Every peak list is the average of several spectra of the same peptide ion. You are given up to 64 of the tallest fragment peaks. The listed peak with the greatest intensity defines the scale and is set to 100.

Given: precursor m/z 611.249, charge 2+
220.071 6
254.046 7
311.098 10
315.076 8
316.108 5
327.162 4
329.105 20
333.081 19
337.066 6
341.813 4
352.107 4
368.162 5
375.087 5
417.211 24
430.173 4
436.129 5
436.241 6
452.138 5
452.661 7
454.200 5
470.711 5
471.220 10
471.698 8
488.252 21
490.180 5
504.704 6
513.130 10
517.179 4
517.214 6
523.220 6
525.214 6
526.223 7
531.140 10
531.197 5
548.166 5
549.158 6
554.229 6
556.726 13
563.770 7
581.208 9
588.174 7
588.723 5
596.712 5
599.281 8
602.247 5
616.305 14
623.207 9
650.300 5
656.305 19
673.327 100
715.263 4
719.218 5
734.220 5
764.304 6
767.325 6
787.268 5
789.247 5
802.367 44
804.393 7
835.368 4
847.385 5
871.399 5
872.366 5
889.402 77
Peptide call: DGC[Carbamidomethyl]SEGQAQNR
Estimated confidence: near certain, 99%
Close rivals: none
Modifications: carbamidomethylation on C3 | Elemental formula: C44H72N18O21S | Share of listed intensity explained: 59%
Fragment matches:
417.21 y(3)
488.25 y(4)
616.31 y(5)
673.33 y(6)
802.37 y(7)
889.40 y(8)
525.21 y(9)++
333.08 b(3)
549.16 b(5)
734.22 b(7)
471.22 y(4)-NH3
599.28 y(5)-NH3
656.31 y(6)-NH3
871.40 y(8)-H2O
872.37 y(8)-NH3
315.08 b(3)-H2O
531.14 b(5)-H2O
588.17 b(6)-H2O
787.27 b(8)-H2O
602.25 parent-H2O++

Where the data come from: Source organism: Zea mays. Precursor fragmentation: CID.